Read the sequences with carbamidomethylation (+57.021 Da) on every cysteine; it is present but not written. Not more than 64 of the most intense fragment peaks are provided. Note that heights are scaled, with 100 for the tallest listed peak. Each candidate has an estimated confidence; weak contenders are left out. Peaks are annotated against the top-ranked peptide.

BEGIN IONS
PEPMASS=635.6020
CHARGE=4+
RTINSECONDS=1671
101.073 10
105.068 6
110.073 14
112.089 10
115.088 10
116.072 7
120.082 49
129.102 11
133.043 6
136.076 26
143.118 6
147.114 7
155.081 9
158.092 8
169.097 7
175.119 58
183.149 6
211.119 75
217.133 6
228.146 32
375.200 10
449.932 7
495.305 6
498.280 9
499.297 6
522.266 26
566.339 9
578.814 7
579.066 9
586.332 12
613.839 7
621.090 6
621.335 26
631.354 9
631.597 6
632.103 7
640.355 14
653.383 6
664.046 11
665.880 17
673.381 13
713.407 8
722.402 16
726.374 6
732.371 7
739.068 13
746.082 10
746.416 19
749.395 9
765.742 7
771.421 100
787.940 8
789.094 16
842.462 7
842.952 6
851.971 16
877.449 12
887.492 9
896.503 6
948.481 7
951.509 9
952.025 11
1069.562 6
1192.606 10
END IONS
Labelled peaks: 120.082 -> Imm-F | 133.043 -> Imm-C(cam) | 155.081 -> int PG | 158.092 -> y_1-NH3 | 175.119 -> y_1 | 211.119 -> b_2-NH3 | 228.146 -> b_2 | 375.200 -> y_3 | 449.932 -> b_12^3+ | 495.305 -> b_5 | 498.280 -> b_9^2+ | 522.266 -> y_4 | 566.339 -> b_6 | 578.814 -> y_21^4+ | 579.066 -> y_21^4+ M+1 | 621.335 -> y_5 | 640.355 -> b_18^3+ | 665.880 -> b_12-NH3^2+ | 673.381 -> b_19^3+ | 722.402 -> b_20^3+ | 726.374 -> b_7 | 732.371 -> y_6-NH3 | 739.068 -> y_20^3+ | 746.082 -> b_21^3+ | 746.416 -> b_21^3+ M+1 | 749.395 -> y_6 | 771.421 -> y_21^3+ | 787.940 -> b_14-NH3^2+ | 789.094 -> b_22^3+ | 842.462 -> y_15-NH3^2+ | 851.971 -> b_16-NH3^2+ | 877.449 -> y_8 | 887.492 -> b_17-NH3^2+ | 948.481 -> y_9 | 951.509 -> b_18-NH3^2+ | 1192.606 -> y_11
First choice: ARPGIACLRPVRPFAGAQVFAER (high, 99%)
Modifications: only the fixed ones
Molecular formula: C113H183N37O28S
Calculated mass: 2538.3754 Da
Error: +1.4 ppm
Cleavages seen: 15 of 22
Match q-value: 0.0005
Taxon: Homo sapiens
Residues whose order the peaks leave open: A1-R2, G4-I5, L8-R9, P10-R12, P13-F14, G16-A17

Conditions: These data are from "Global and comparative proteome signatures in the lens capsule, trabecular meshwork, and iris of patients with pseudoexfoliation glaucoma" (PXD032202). The sample under study is from Homo sapiens. Label-free proteomics of human eye tissues (lens capsule, trabecular meshwork, iris) from patients with pseudoexfoliation, pseudoexfoliation glaucoma and controls. The design compares glaucoma with pseudoexfoliation and with controls to find protein markers. Recorded for this sample: clinical group: pseudoexfoliation glaucoma. Protein digestion was performed with trypsin. Instrument used: Q Exactive. Fragmentation used: HCD.